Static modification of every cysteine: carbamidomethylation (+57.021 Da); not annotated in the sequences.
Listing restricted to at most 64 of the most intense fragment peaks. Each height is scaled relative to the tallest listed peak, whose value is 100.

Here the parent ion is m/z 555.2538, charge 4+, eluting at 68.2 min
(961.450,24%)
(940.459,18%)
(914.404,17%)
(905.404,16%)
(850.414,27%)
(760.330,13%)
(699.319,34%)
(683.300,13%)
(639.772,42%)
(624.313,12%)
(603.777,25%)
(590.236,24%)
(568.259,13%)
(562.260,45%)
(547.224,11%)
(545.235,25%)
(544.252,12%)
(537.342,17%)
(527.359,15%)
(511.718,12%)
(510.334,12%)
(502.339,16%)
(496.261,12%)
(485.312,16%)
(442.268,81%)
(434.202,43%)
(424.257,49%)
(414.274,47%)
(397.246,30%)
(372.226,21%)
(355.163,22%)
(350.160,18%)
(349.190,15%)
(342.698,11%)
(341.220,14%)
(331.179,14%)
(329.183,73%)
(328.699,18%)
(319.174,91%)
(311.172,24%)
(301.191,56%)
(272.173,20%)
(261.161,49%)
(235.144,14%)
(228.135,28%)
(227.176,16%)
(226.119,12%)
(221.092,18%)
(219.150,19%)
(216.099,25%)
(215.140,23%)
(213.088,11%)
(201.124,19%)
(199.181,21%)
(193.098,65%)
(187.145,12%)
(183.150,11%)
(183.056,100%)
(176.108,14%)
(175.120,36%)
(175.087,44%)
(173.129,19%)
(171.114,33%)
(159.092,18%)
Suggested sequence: VAGYSNSSFVIDLQHQDGSR + a calcium ion in place of two protons (+37.947 Da) (site open)
Probability: 90%
From protein: S-layer protein (KsCSTR_09970, A0A6G7GLF5) | Location: 563-582 | Species: Kuenenia stuttgartiensis | Precursor neutral mass: 2216.986 Da
Peak labels:
b2 171.114
y1 175.120
b3 228.135
y3 319.174
y6 2+ 350.160
y4 434.202
y5-H2O 544.252
y5-NH3 545.235
y9 2+ 547.224
y5 562.260
y18 3+ 683.300
y6 699.319
y16-H2O 2+ 905.404
y16 2+ 914.404
y8 940.459

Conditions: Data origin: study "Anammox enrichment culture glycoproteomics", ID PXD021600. The study's record names Candidatus Kuenenia stuttgartensis and Candidatus Brocadia sapporoensis. Bead-beating lysis, TCA precipitation, reduction/alkylation, trypsin digestion, HLB desalting, optional ZIC glycopeptide enrichment or in-gel digestion; nanoLC C18 on Q Exactive Plus, DDA top10 (MS2 17K or 140K resolution). Conditions of this sample: material: enrichment culture biomass. Protease: trypsin. The method of fragmentation was HCD.